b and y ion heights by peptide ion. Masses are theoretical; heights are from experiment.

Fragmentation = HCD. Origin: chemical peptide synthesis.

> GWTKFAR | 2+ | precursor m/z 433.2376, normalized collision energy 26
BEGIN PEAKS
175.119: 70 y1
244.108: 430 b2
246.156: 50 y2
261.163: 20 y4^2
311.687: 280 y5^2
345.156: 50 b3
393.224: 370 y3
404.727: 110 y6^2
521.319: 400 y4
620.319: 10 b5
622.367: 999 y5
691.356: 10 b6
END PEAKS

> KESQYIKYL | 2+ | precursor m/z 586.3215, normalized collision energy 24
BEGIN PEAKS
132.102: 20 y1
258.145: 30 b2
295.165: 609 y2
345.177: 10 b3
423.260: 220 y3
439.243: 30 b7^2
473.235: 30 b4
520.774: 999 b8^2
536.344: 60 y4
636.299: 80 b5
699.408: 40 y5
749.383: 410 b6
827.466: 20 y6
877.478: 579 b7
914.498: 120 y7
1040.541: 10 b8
1043.541: 140 y8
END PEAKS

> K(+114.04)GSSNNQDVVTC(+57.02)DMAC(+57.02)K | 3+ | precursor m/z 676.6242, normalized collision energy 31
BEGIN PEAKS
147.113: 160 y1
307.143: 220 y2
351.662: 90 b6^2
378.181: 180 y3
415.691: 80 b7^2
443.167: 100 y7^2
473.205: 300 b8^2
492.701: 50 y8^2
509.221: 150 y4
522.739: 60 b9^2
588.274: 140 b5
624.248: 150 y5
784.279: 360 y6
830.375: 110 b7
885.326: 999 y7
945.402: 310 b8
984.395: 739 y8
1044.470: 180 b9
1083.463: 130 y9
1198.490: 140 y10
END PEAKS

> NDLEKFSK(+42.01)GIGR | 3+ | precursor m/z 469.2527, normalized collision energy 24
BEGIN PEAKS
175.119: 20 y1
201.627: 20 y4^2
230.077: 340 b2
232.140: 140 y2
286.679: 60 y5^2
330.195: 50 y6^2
343.161: 110 b3
345.224: 70 y3
402.246: 519 y4
403.730: 40 y7^2
467.777: 340 y8^2
472.204: 20 b4
532.298: 729 y9^2
572.352: 80 y5
588.840: 999 y10^2
646.354: 390 y11^2
659.383: 130 y6
747.367: 20 b6
806.452: 170 y7
834.399: 30 b7
934.547: 30 y8
END PEAKS